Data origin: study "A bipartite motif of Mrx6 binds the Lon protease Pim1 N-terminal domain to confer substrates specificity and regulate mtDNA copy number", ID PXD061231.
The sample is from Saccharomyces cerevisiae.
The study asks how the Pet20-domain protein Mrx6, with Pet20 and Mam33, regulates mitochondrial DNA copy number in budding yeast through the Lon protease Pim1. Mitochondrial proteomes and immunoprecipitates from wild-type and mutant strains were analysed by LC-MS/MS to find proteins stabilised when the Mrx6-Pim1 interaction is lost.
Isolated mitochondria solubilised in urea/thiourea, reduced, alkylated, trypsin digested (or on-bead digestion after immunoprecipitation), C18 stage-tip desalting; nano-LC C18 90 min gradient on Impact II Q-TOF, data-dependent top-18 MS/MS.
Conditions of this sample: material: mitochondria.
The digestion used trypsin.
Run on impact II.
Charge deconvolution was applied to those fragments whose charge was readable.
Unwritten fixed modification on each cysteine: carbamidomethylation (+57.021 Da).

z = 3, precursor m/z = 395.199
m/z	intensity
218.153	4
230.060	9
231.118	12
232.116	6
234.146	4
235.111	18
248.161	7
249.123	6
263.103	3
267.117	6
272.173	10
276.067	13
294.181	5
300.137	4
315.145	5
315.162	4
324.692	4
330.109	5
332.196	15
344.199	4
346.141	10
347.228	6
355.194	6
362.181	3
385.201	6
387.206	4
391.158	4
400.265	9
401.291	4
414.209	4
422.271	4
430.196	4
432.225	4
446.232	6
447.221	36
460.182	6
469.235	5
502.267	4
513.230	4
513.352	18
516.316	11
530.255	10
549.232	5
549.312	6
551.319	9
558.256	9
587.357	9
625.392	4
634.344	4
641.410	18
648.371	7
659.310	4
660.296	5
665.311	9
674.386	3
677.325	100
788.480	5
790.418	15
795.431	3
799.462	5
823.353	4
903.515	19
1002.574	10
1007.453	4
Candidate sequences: {"ICDFPEKFK": "90%"}
Chemical formula: C55H82N12O15S | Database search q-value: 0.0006 | Precursor neutral mass: 1182.575 Da
Interpreted peaks: 294.181 y_2; 324.692 y_5++; 422.271 y_3; 447.221 y_7-NH3++; 551.319 y_4; 648.371 y_5; 795.431 y_6